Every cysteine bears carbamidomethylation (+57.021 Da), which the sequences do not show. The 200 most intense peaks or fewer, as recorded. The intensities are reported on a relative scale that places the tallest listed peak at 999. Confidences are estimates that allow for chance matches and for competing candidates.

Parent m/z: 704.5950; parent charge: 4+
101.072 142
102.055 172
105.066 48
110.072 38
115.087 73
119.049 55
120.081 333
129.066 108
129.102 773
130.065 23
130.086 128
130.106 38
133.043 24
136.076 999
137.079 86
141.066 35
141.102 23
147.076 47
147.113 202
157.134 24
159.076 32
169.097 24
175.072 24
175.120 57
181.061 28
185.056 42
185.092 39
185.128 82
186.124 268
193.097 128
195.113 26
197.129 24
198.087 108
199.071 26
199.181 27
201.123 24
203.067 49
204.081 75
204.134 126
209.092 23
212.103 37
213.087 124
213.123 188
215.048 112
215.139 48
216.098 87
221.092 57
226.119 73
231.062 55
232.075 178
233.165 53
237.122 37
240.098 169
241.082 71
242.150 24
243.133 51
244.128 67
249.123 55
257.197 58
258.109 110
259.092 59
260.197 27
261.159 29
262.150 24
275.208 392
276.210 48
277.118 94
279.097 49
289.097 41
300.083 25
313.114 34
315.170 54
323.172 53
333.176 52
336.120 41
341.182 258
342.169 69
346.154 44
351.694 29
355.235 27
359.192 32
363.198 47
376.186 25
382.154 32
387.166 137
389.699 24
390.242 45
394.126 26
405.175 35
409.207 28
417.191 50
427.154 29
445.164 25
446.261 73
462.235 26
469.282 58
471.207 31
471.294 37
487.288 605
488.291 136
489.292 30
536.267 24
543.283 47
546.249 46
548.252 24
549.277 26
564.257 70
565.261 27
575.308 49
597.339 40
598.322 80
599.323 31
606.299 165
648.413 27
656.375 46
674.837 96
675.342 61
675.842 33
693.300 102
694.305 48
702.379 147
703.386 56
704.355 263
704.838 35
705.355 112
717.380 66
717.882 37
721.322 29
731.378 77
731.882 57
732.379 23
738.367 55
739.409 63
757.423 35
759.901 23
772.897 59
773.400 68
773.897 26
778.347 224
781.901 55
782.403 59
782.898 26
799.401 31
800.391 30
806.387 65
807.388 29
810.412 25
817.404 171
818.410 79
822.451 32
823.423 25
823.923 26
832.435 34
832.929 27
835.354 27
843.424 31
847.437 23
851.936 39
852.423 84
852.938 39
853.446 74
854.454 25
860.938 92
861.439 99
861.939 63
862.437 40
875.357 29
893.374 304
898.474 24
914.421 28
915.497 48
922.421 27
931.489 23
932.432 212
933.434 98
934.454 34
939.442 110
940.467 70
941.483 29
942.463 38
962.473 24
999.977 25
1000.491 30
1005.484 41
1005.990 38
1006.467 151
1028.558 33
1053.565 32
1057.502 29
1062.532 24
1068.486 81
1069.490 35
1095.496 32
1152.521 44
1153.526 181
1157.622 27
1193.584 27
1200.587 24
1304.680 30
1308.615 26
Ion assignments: 147.113 y1, 275.208 y2, 487.288 y4, 702.379 y6, 351.694 y6^2+, 817.404 y7, 409.207 y7^2+, 932.432 y8, 1095.496 y9, 548.252 y9^2+, 1152.521 y10, 1005.484 y18^2+, 800.391 y21^3+, 232.075 b2, 289.097 b3, 417.191 b4, 564.257 b5, 693.300 b6, 806.387 b7, 674.837 b12^2+, 731.378 b13^2+, 781.901 b14^2+, 832.435 b15^2+, 860.938 b16^2+, 942.463 b17^2+, 999.977 b18^2+, 1057.502 b19^2+, 129.102 y1-H2O, 130.086 y1-NH3, 257.197 y2-H2O, 597.339 y5-H2O, 598.322 y5-NH3, 799.401 y7-H2O, 914.421 y8-H2O, 546.249 b5-H2O, 772.897 b14-H2O^2+, 823.423 b15-H2O^2+, 851.936 b16-H2O^2+, 852.423 b16-NH3^2+, 204.081 a2, 536.267 a5, 141.066 internal SA-H2O, 157.134 internal AI-CO, 159.076 internal SA, 175.072 internal DS-CO, 185.056 internal DS-H2O, 185.092 internal PD-CO, 185.128 internal AI, 186.124 internal GK, 193.097 internal GY-CO, 197.129 internal LT-H2O, 198.087 internal SQ-H2O, 201.123 internal IS, 203.067 internal DS, 213.087 internal PD, 215.139 internal LT, 216.098 internal SQ, 221.092 internal GY, 226.119 internal QP, 231.062 internal DD, 243.133 internal EI, 244.128 internal DK, 249.123 internal FE-CO, 277.118 internal FE, 279.097 internal YD, 336.120 internal GYD, 341.182 internal PDK, 346.154 internal CGK, 394.126 internal YDD, 462.235 internal GKFE, 101.072 Q immonium, 102.055 E immonium, 120.081 F immonium, 133.043 C(cam) immonium, 136.076 Y immonium, 130.106 y1-H2O M+1, 137.079 Y immonium M+1, 276.210 y2 M+1, 488.291 y4 M+1, 489.292 y4 M+2, 565.261 b5 M+1, 599.323 y5-NH3 M+1, 675.342 b12^2+ M+1, 675.842 b12^2+ M+2, 694.305 b6 M+1, 703.386 y6 M+1, 731.882 b13^2+ M+1, 732.379 b13^2+ M+2, 773.400 b14-H2O^2+ M+1, 773.897 b14-H2O^2+ M+2, 782.403 b14^2+ M+1, 782.898 b14^2+ M+2, 807.388 b7 M+1, 818.410 y7 M+1, 823.923 b15-H2O^2+ M+1, 861.439 b16^2+ M+1, 861.939 b16^2+ M+2, 862.437 b16^2+ M+3, 933.434 y8 M+1, 1005.990 y18^2+ M+1
Interpretation: ACGKFEISAIRDLTTGYDDSQPDKK
Certainty: 99%
Mods: only the fixed ones
Elemental formula: C120H191N33O43S
Monoisotopic mass: 2814.3494 Da
Bonds covered: 17 of 24
Taxon: Homo sapiens

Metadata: Sample organism: Homo sapiens. Experimental condition: material: peripheral blood mononuclear cells; treatment: untreated control; extract: cytoplasmic proteins; method: LC-MS/MS, Q Exactive. Proteins were cut into peptides with trypsin. Fragmentation type: HCD.